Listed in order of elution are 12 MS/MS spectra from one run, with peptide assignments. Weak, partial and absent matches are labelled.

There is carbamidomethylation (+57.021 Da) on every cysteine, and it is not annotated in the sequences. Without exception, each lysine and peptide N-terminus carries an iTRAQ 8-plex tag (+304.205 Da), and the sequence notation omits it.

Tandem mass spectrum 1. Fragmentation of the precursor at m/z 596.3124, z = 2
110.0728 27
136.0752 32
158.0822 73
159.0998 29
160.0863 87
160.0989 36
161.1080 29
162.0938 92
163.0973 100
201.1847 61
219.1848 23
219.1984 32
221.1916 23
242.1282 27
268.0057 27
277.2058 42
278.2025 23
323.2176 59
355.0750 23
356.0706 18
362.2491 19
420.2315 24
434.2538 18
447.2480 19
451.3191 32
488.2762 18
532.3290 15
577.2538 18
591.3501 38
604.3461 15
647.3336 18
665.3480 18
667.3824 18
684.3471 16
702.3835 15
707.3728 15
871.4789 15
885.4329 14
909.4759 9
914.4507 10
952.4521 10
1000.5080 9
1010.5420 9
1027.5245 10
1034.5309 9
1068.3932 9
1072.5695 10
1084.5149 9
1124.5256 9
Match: none found

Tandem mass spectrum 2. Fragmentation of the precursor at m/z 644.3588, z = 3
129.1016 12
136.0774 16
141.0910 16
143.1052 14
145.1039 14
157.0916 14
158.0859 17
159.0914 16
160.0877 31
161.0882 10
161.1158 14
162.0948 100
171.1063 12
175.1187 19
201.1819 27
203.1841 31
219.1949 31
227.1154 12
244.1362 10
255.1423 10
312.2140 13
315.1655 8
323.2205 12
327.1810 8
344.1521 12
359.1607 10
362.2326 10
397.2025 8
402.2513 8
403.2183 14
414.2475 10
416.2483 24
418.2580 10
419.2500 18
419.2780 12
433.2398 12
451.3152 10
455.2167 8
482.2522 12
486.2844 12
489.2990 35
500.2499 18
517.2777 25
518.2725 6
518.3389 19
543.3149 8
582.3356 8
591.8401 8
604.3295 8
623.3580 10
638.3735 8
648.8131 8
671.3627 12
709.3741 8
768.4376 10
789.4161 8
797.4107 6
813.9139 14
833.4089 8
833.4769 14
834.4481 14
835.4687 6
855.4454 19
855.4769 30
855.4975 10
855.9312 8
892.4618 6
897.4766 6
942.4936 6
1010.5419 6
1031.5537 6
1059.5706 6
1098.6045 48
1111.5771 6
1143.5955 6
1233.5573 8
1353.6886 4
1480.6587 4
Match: no reliable match

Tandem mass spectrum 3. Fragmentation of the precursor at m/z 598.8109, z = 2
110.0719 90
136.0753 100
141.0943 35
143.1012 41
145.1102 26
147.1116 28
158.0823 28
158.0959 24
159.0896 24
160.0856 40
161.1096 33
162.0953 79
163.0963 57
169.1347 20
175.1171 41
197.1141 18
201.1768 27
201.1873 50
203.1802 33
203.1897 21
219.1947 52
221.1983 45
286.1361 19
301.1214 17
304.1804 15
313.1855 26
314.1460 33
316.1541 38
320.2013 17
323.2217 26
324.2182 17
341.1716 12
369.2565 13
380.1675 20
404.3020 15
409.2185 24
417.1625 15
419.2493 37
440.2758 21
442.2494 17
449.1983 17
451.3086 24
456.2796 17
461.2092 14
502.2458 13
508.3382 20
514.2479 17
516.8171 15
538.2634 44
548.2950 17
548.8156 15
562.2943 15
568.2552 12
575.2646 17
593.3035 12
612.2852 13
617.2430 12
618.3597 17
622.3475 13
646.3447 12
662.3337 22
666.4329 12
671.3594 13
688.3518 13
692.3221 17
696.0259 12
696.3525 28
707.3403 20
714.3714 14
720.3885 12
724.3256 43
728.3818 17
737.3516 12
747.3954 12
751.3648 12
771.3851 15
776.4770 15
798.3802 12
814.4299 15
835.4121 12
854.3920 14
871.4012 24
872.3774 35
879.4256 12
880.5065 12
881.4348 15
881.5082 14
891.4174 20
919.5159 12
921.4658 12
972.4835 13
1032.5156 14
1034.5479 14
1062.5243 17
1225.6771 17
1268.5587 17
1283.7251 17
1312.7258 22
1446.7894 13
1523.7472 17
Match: no peptide assigned

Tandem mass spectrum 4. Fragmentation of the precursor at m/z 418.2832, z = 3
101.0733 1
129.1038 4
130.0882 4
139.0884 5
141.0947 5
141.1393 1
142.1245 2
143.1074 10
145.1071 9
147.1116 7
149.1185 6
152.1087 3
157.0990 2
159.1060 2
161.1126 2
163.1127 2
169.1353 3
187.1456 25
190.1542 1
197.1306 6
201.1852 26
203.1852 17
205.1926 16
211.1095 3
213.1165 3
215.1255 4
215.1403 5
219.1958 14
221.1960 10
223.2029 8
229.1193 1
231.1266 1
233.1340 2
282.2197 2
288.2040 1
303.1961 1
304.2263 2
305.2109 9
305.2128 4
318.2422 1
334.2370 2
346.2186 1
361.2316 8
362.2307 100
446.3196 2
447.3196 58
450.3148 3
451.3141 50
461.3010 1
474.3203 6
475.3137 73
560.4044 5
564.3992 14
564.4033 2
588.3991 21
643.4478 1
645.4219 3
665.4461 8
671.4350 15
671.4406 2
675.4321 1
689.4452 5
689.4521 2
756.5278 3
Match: no reliable match

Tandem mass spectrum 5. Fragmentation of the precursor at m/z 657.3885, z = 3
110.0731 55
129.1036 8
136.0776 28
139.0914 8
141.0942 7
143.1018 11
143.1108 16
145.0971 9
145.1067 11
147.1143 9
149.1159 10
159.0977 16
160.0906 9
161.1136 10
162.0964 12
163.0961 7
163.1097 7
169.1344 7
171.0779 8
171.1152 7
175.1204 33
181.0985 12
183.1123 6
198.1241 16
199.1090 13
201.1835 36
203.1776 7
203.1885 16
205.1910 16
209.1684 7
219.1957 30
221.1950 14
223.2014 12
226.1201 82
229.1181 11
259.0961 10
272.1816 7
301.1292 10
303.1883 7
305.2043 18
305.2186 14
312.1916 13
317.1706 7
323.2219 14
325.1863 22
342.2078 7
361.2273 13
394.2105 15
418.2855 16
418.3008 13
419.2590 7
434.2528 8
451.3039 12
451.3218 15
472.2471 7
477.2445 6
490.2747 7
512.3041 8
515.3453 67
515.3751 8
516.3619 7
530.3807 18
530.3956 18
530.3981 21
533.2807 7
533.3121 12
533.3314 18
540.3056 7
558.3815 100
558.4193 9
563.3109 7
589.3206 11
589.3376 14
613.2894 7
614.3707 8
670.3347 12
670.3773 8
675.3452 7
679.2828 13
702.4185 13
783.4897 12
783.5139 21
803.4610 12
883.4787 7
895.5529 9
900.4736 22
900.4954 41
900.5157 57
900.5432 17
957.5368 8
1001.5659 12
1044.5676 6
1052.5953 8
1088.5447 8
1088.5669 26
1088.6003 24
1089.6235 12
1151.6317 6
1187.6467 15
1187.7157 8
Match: unassigned

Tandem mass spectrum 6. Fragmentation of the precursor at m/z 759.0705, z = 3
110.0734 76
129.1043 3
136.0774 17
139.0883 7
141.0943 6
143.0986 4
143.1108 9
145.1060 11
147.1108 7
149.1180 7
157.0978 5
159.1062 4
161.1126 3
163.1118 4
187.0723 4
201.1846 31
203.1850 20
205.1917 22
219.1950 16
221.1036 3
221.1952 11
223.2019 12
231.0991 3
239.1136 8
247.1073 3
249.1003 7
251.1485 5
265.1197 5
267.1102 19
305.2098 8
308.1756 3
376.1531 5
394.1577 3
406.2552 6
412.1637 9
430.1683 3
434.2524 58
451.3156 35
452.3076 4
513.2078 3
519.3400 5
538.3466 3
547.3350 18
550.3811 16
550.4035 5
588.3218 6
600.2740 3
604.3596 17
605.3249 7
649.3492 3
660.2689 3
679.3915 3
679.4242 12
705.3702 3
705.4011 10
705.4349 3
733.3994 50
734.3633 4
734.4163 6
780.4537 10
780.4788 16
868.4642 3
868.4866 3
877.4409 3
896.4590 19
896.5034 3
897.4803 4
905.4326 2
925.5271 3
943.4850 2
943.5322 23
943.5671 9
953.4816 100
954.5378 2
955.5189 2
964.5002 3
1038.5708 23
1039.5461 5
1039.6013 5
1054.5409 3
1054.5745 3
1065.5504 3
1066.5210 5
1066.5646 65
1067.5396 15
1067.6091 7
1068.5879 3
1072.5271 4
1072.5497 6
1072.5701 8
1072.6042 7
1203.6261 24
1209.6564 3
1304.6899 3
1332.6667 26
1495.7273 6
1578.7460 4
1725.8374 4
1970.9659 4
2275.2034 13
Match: ELGEYGLHEYTEVK, near certain, 99%
From protein: Aldehyde dehydrogenase domain-containing protein (ALDH1A1, A0ABI7Y9T4); Organism: Felis catus; Order not shown by the fragments: none
Peak assignments: {"b6": 953.4816, "b7": 1066.5646, "b1": 434.2524, "b4": 733.3994, "y1": 451.3156, "b9": 1332.6667, "b8": 1203.6261, "a7": 1038.5708, "y5": 943.5322, "b5": 896.4590, "b2": 547.3350, "b3": 604.3596, "imm Y": 136.0774, "y2": 550.3811, "y4": 780.4788, "prec": 2275.2034, "y3": 679.4242, "a4": 705.4011, "whole tag": 305.2098, "y6": 1072.5701, "y7++": 605.3249, "a1": 406.2552, "b10": 1495.7273, "a2": 519.3400, "internal LH": 251.1485, "b11-H2O": 1578.7460, "b12": 1725.8374, "y5-H2O": 925.5271, "a5": 868.4642, "internal HEY": 430.1683, "internal EYT": 394.1577, "y6-H2O": 1054.5745}

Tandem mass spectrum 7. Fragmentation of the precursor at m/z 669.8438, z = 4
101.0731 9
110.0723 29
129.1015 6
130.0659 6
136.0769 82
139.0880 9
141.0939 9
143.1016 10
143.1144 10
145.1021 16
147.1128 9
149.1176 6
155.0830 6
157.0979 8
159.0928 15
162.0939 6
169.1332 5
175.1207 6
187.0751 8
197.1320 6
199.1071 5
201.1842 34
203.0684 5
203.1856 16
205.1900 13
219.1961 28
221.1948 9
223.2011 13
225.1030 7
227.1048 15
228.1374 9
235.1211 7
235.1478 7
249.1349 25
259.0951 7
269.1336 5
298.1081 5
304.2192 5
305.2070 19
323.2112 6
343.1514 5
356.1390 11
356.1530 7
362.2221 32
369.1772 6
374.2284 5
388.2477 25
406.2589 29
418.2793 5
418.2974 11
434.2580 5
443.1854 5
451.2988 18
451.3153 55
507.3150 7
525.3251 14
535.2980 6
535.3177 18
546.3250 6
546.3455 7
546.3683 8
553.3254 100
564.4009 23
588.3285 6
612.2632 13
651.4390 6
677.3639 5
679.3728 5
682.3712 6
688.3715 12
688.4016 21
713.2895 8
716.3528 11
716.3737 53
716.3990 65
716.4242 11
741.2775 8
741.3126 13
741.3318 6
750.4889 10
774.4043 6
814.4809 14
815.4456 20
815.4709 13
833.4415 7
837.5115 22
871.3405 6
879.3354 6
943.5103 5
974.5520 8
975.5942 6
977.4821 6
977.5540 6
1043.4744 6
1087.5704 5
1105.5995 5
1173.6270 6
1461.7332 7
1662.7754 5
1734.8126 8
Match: TFYVQADSPEEMHSWIK, near certain, 98%
From protein: PH domain-containing protein (PLEKHA1, A0ABI7X5C5); Organism: Felis catus; Order not shown by the fragments: A6-D7, S8-E11, M12-H13
Peak assignments: {"b2": 553.3254, "imm Y": 136.0769, "b3": 716.3990, "y1": 451.3153, "b1": 406.2589, "imm H": 110.0723, "y2": 564.4009, "y4": 837.5115, "a3": 688.4016, "b2-H2O": 535.3177, "imm W": 159.0928, "a2": 525.3251, "b4": 815.4709, "internal MHS": 356.1390, "y3": 750.4889, "y10++": 774.4043, "b5": 943.5103, "y6": 1105.5995}

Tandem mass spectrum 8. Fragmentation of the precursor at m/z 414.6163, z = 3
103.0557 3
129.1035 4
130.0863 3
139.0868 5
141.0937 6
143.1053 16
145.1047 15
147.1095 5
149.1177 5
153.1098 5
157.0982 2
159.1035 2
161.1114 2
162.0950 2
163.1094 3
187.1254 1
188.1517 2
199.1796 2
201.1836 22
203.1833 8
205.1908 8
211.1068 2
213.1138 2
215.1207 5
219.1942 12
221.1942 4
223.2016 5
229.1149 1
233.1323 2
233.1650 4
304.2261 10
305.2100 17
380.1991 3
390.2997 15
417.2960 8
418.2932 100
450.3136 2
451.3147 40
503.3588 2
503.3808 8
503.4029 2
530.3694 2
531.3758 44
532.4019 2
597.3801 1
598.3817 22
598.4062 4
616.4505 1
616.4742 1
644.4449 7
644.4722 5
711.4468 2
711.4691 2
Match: unidentified

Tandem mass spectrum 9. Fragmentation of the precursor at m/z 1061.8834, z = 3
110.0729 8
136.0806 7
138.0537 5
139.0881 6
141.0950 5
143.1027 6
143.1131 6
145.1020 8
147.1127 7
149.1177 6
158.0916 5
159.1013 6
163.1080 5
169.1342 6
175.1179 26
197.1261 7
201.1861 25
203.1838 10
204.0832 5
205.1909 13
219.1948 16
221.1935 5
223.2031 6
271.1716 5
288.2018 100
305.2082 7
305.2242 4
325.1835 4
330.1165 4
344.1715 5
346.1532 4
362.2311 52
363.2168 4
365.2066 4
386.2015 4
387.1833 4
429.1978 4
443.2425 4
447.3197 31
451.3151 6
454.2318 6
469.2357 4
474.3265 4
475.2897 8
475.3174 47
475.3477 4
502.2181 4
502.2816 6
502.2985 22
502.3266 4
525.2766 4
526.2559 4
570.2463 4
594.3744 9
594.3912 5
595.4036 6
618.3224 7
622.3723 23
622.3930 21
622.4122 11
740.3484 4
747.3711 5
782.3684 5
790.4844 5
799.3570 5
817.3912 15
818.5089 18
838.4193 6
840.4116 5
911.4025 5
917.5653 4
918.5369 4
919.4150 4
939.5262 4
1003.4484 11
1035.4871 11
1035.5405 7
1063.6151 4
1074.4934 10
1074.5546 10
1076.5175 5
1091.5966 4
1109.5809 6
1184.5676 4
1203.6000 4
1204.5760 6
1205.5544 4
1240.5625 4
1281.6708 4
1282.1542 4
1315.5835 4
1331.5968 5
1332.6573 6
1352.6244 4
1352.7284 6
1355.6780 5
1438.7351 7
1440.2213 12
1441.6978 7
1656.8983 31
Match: unidentified

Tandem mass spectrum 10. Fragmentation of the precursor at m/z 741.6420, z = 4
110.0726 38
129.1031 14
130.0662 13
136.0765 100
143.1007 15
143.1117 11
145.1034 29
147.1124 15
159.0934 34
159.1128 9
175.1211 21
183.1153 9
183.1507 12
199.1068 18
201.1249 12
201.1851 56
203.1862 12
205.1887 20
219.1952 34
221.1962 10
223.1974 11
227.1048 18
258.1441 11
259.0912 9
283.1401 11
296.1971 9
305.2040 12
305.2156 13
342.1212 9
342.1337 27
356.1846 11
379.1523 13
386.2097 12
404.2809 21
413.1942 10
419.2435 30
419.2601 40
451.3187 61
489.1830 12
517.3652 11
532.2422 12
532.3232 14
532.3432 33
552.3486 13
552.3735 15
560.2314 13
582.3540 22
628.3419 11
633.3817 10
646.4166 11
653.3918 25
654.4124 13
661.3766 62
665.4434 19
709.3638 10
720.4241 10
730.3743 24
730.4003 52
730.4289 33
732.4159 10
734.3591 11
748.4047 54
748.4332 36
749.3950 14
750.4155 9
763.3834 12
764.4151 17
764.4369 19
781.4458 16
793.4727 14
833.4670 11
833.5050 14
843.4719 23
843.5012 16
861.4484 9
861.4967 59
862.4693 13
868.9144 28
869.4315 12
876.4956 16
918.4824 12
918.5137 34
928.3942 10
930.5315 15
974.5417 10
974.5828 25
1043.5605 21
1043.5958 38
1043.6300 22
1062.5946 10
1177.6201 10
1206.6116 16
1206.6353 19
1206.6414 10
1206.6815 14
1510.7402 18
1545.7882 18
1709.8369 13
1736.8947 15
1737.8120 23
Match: no confident match

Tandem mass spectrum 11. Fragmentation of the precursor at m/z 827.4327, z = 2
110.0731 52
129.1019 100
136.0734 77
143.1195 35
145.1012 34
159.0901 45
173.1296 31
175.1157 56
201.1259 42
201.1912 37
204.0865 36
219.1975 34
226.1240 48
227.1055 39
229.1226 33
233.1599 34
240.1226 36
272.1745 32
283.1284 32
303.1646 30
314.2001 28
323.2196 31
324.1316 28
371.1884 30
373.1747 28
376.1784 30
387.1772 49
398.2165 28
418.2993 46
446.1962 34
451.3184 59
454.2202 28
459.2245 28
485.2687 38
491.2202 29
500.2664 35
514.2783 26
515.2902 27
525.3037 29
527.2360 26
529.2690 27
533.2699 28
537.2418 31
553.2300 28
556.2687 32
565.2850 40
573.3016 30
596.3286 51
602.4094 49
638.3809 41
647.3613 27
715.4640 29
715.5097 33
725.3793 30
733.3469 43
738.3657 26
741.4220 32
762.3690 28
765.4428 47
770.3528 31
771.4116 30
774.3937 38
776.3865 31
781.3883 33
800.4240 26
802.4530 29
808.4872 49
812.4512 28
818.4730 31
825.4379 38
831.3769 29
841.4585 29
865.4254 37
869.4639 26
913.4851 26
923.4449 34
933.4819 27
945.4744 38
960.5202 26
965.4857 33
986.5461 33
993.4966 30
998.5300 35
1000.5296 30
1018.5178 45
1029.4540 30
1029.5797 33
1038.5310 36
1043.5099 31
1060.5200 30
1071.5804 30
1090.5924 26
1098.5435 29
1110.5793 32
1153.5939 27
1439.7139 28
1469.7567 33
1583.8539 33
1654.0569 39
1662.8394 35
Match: none found

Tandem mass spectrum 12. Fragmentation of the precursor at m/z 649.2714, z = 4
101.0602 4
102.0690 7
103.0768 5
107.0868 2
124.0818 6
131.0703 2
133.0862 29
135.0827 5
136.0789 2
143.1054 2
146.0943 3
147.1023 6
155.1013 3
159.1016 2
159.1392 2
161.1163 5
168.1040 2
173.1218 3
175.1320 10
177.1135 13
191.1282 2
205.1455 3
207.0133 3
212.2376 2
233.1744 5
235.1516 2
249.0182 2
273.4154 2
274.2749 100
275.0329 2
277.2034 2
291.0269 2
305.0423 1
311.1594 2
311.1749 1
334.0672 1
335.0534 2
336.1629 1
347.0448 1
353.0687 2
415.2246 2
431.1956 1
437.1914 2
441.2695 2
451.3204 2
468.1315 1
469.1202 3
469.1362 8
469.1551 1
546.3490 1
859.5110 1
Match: no reliable match

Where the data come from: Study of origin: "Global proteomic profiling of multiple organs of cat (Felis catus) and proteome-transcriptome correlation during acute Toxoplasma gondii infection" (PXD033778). This sample is of Felis catus origin. Cats were orally infected with Toxoplasma gondii PRU cysts or given PBS, and six organs were harvested on day 7 post-infection. iTRAQ 8-plex proteomics compared infected and control cats in each organ. Sample details: time: 7 days post-infection. enzyme=trypsin. Acquired on TripleTOF 5600.